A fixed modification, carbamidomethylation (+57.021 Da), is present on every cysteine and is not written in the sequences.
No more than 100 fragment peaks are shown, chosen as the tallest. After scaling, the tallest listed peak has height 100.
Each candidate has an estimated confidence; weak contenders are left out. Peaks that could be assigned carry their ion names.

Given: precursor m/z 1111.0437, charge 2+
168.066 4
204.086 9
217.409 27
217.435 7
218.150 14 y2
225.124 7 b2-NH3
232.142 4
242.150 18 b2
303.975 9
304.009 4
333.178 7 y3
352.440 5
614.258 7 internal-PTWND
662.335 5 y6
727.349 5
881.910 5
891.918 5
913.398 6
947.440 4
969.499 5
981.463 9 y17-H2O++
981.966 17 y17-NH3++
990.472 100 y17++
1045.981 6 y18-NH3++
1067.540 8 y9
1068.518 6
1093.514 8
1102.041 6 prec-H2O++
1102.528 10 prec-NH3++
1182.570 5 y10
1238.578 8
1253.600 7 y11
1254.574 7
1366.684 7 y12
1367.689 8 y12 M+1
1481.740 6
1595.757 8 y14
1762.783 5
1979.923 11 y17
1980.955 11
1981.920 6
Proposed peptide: LQPTWNDLADKYNSLEDAK
Match confidence: 0.99
Mods: none; Chemical formula: C98H149N25O34; Theoretical neutral mass: 2220.0699 Da; Explained intensity: 63%; Source protein: Thioredoxin domain-containing protein 5 (TXNDC5, A0A3Q1LUG9); Protein positions: 100-118; Measured neutral mass: 2220.073 Da; Residues whose order the peaks leave open: L1-Q2, P3-W5, N6-D7, K11-N13, S14-E16, A18-K19

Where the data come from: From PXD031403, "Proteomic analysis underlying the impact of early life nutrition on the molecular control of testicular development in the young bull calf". Origin (species): Bos taurus. Digestion: trypsin. Instrument: Q Exactive, HCD.